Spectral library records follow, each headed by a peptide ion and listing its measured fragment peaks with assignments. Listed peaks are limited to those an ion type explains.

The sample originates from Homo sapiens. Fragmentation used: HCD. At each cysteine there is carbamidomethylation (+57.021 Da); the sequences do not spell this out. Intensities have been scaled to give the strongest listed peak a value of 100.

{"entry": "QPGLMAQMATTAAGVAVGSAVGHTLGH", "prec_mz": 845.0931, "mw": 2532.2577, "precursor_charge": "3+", "mz": [156.076, 213.097, 228.136, 379.198, 468.236, 510.238, 517.776, 553.294, 564.299, 598.300, 621.310, 720.374, 802.406, 839.087, 840.378, 878.455, 928.437, 935.467, 968.490, 1004.021, 1011.481, 1034.532, 1105.575, 1204.643, 1261.660, 1311.631, 1329.642, 1332.698, 1403.765], "I": [9, 7, 8, 45, 10, 24, 11, 10, 8, 8, 26, 16, 8, 11, 9, 19, 13, 100, 10, 8, 8, 53, 83, 9, 43, 14, 10, 27, 7], "label": ["y1", "y2", "internal AGV", "b4-NH3", "y10^2", "b5-NH3", "y11^2", "y12^2", "y5", "b6", "y6", "y7", "y26^3", "precursor-H2O^3", "b8-NH3", "y9", "b9", "y10", "y21^2", "y22^2", "b10-H2O", "y11", "y12", "y13", "y14", "b14-H2O", "b14", "y15", "y16"]}
Conf.: near certain

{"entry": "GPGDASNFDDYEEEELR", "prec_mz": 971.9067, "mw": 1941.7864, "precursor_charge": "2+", "mz": [127.088, 155.082, 175.120, 212.105, 270.111, 288.205, 309.121, 327.130, 370.174, 398.169, 417.252, 546.292, 675.341, 804.380, 861.330, 943.411, 962.897, 967.446, 1082.472, 1197.505, 1344.571, 1458.609, 1545.651, 1616.687], "I": [20, 19, 14, 10, 42, 32, 10, 59, 10, 37, 14, 17, 13, 17, 12, 11, 19, 54, 57, 100, 50, 49, 62, 36], "label": ["a2", "b2", "y1", "b3", "internal PGD", "y2", "b4-H2O", "b4", "a5", "b5", "y3", "y4", "y5", "y6", "b9", "y16^2", "precursor-H2O^2", "y7", "y8", "y9", "y10", "y11", "y12", "y13"]}
Conf.: near certain